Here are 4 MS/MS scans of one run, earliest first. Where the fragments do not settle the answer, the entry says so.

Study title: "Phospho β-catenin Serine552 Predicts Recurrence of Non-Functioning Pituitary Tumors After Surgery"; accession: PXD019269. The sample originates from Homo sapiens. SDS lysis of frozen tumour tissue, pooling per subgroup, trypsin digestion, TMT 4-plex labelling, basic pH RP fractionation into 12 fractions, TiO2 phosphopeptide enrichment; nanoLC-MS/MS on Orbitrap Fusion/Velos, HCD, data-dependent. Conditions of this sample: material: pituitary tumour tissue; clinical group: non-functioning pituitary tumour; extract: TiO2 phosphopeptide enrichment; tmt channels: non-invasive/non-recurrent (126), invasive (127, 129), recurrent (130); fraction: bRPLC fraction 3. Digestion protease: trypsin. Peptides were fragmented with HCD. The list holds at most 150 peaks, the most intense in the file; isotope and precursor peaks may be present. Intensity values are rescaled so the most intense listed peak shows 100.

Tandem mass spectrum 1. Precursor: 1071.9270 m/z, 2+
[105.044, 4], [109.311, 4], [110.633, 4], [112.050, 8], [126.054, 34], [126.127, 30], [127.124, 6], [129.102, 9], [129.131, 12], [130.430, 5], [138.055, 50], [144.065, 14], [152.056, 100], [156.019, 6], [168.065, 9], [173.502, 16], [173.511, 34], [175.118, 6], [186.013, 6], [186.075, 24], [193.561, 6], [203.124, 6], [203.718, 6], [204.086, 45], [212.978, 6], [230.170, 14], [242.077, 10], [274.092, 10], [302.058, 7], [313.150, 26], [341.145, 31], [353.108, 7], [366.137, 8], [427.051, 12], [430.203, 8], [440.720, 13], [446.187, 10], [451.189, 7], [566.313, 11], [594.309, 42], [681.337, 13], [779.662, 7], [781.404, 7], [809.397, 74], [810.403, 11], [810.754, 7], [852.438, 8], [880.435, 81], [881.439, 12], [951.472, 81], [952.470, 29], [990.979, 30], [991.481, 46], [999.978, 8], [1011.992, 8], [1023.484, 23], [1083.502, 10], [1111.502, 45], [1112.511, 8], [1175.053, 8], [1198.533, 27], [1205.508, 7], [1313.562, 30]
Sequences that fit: {"[TMT6plex]-GGSYSQAAC[Carbamidomethyl]SDSAQGS[Phospho]DVS": 0.50, "[TMT6plex]-GGSYSQAAC[Carbamidomethyl]SDS[Phospho]AQGSDVS": 0.45}
Labelled peaks for the leading candidate: b4 = 594.309 | b5 = 681.337 | b6 = 809.397 | b7 = 880.435 | b8 = 951.472 | b9 = 1111.502 | b10 = 1198.533 | b11 = 1313.562 | y5-H3PO4 = 446.187 | a4 = 566.313 | a6 = 781.404 | a7 = 852.438 | a9 = 1083.502 | whole tag = 230.170 | reporter ion = 126.127 | reporter ion = 127.124 | reporter ion = 129.131 | b6 13C = 810.403 | b7 13C = 881.439 | b8 13C = 952.470 | b9 13C = 1112.511

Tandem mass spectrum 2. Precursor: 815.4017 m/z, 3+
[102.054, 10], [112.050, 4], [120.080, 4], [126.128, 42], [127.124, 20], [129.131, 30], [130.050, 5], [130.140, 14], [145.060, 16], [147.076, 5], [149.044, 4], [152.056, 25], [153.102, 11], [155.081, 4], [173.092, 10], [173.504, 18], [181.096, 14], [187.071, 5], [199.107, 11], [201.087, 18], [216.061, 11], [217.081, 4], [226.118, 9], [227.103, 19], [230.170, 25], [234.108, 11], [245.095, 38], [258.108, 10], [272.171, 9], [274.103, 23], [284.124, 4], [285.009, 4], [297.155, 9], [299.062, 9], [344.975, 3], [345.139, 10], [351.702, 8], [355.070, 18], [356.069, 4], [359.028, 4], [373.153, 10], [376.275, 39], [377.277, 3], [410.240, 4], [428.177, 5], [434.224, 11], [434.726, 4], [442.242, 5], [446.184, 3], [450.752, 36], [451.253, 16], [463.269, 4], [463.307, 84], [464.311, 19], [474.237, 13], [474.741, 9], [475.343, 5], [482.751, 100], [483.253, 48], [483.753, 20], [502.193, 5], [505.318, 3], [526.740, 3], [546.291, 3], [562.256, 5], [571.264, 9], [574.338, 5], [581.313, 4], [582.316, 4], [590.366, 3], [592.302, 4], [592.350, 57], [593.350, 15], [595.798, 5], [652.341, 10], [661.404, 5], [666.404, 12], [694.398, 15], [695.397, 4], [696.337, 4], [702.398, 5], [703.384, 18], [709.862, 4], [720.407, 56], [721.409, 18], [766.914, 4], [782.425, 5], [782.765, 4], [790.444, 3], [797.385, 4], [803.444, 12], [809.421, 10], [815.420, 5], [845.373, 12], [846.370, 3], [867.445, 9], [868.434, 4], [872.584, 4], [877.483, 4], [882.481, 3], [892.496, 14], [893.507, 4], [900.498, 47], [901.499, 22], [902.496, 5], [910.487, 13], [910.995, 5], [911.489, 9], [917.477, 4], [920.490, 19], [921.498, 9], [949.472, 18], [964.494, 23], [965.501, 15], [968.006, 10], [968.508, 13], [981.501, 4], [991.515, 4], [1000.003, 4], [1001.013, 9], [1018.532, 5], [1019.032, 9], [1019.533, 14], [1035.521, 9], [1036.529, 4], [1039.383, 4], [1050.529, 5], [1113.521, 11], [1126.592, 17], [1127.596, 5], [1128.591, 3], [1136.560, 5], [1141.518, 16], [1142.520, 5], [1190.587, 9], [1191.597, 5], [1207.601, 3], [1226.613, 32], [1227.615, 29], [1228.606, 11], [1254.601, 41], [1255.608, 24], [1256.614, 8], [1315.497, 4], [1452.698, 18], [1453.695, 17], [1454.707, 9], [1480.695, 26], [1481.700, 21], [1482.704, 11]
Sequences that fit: {"SGEATDGARPQALPEPM[Oxidation]QESK[TMT6plex]": 0.95}
Labelled peaks: y1 = 376.275 | y2 = 463.307 | y3 = 592.350 | y4 = 720.407 | y5 = 867.445 | y5²⁺ = 434.224 | y6 = 964.494 | y6²⁺ = 482.751 | y8 = 1190.587 | y8²⁺ = 595.798 | y9²⁺ = 652.341 | y16²⁺ = 1000.003 | y17²⁺ = 1050.529 | b2 = 145.060 | b3 = 274.103 | b4 = 345.139 | b5 = 446.184 | b9 = 845.373 | b12 = 1141.518 | b12²⁺ = 571.264 | b13 = 1254.601 | b15 = 1480.695 | y3-H2O = 574.338 | y4-H2O = 702.398 | y4-NH3 = 703.384 | y4-H2O²⁺ = 351.702 | y5-CH4SO = 803.444 | y6-CH4SO = 900.498 | y6-CH4SO²⁺ = 450.752 | y6-NH3²⁺ = 474.237 | y8-CH4SO = 1126.592 | y16-CH4SO²⁺ = 968.006 | y17-CH4SO²⁺ = 1018.532 | b5-H2O = 428.177 | b11-H2O²⁺ = 526.740 | b12-H2O²⁺ = 562.256 | a12 = 1113.521 | a13 = 1226.613 | a15 = 1452.698 | int. AT-H2O = 155.081 | int. AT = 173.092 | int. GE = 187.071 | int. PE-CO = 199.107 | int. EA = 201.087 | int. TD = 217.081 | int. PQ = 226.118 | int. PE = 227.103 | int. PM[Oxidation] = 245.095 | int. QE = 258.108 | int. PQA = 297.155 | int. PM[Oxidation]Q = 373.153 | int. PQAL = 410.240 | int. EPM[Oxidation]Q = 502.193 | immonium E = 102.054 | whole tag = 230.170 | reporter ion = 126.128 | reporter ion = 127.124 | reporter ion = 129.131 | reporter ion = 130.140 | y1 13C = 377.277 | y5²⁺ 13C = 434.726 | y6-CH4SO²⁺ 13C = 451.253 | y2 13C = 464.311 | y6-NH3²⁺ 13C = 474.741 | y6²⁺ 13C = 483.253 | y6²⁺ 13C2 = 483.753 | y3 13C = 593.350 | y4 13C = 721.409 | b9 13C = 846.370 | y6-CH4SO 13C = 901.499 | y6-CH4SO 13C2 = 902.496 | y6 13C = 965.501 | y16-CH4SO²⁺ 13C = 968.508 | y17-CH4SO²⁺ 13C = 1019.032 | y17-CH4SO²⁺ 13C2 = 1019.533 | y8-CH4SO 13C = 1127.596 | y8-CH4SO 13C2 = 1128.591 | b12 13C = 1142.520 | y8 13C = 1191.597 | a13 13C = 1227.615 | b13 13C = 1255.608 | b13 13C2 = 1256.614 | a15 13C = 1453.695 | a15 13C2 = 1454.707 | b15 13C = 1481.700 | b15 13C2 = 1482.704

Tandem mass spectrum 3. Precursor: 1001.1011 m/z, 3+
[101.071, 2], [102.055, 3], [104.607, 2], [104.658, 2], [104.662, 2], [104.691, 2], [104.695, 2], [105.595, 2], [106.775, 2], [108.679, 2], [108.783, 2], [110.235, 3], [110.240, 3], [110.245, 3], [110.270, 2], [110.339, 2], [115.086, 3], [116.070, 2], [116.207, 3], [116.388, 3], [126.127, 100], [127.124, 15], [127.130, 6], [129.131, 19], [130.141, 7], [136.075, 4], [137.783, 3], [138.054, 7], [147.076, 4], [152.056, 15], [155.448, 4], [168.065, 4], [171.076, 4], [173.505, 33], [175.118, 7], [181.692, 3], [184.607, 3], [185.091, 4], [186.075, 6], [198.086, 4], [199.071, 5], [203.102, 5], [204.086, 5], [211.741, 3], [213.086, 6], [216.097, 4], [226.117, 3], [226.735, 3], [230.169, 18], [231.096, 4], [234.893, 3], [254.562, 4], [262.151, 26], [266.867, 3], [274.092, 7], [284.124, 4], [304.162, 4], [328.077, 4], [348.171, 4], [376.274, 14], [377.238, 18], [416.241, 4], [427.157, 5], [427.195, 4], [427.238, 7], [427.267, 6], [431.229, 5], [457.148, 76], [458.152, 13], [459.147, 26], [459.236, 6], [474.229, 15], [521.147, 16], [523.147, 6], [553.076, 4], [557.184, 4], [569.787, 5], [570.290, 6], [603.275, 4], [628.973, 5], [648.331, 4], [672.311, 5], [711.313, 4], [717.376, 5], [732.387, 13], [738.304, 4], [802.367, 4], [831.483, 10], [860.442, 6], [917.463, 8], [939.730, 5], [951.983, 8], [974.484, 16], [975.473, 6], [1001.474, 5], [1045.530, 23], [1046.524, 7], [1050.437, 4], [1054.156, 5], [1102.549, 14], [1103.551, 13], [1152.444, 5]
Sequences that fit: {"[TMT6plex]-FPSGNQGGAGPSQGSGGGTGGSVYTEDNDD": 0.60}
Labelled peaks: b1 = 377.238 | b5 = 732.387 | b6 = 860.442 | b7 = 917.463 | b8 = 974.484 | b9 = 1045.530 | b10 = 1102.549 | immonium Q = 101.071 | immonium E = 102.055 | immonium Y = 136.075 | whole tag = 230.169 | reporter ion = 126.127 | reporter ion = 127.124 | reporter ion = 127.130 | reporter ion = 129.131 | reporter ion = 130.141 | b9 13C = 1046.524 | b10 13C = 1103.551

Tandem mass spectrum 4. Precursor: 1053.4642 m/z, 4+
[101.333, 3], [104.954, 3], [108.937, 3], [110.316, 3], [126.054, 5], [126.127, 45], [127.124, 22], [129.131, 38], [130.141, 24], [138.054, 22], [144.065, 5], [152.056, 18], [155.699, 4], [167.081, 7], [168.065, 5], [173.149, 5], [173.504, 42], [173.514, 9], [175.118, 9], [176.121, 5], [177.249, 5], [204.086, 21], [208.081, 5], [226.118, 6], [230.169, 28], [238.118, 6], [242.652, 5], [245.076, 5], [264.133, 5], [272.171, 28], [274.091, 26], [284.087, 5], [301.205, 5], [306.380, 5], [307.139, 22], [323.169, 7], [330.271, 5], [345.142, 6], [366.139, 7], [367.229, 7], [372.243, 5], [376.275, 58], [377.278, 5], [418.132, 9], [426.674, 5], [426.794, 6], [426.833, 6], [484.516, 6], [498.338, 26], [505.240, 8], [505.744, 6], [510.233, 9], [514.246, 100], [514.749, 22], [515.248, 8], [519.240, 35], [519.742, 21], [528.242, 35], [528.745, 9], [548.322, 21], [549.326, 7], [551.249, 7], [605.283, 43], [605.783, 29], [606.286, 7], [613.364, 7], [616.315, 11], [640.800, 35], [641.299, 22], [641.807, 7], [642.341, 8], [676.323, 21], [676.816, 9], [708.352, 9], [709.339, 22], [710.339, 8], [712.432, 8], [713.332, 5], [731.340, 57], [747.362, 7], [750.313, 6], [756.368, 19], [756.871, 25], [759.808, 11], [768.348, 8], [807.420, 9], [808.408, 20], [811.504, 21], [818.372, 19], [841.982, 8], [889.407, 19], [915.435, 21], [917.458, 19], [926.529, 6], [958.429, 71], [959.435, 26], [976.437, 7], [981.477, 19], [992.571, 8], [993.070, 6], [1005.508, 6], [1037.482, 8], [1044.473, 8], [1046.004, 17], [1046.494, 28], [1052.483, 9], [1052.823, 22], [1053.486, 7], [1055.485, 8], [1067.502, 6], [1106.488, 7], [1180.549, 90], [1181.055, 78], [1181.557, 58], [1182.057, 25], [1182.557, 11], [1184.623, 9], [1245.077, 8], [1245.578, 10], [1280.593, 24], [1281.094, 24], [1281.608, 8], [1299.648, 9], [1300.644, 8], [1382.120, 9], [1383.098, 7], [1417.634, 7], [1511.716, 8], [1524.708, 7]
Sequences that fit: {"[TMT6plex]-AAEDDSASPPGAAS[Phospho]DAEPGDEERPGLQ[Deamidated]VDC[Carbamidomethyl]VVC[Carbamidomethyl]GDK[TMT6plex]": 0.90}
Labelled peaks: y1 = 376.275 | y3 = 548.322 | y4 = 708.352 | y5 = 807.420 | y15²⁺ = 981.477 | y16²⁺ = 1046.004 | y19²⁺ = 1180.549 | y20²⁺ = 1245.077 | b1 = 301.205 | b2 = 372.243 | b4 = 616.315 | b5 = 731.340 | b6 = 818.372 | b7 = 889.407 | b8 = 976.437 | y16-NH3²⁺ = 1037.482 | b5-H2O = 713.332 | b8-H2O = 958.429 | b9-H2O = 1055.485 | int. PGA = 226.118 | int. PPGA = 323.169 | whole tag = 230.169 | reporter ion = 126.127 | reporter ion = 127.124 | reporter ion = 129.131 | reporter ion = 130.141 | y1 13C = 377.278 | y3 13C = 549.326 | b8-H2O 13C = 959.435 | y19²⁺ 13C = 1181.055 | y19²⁺ 13C2 = 1181.557 | y19²⁺ 13C3 = 1182.057 | y20²⁺ 13C = 1245.578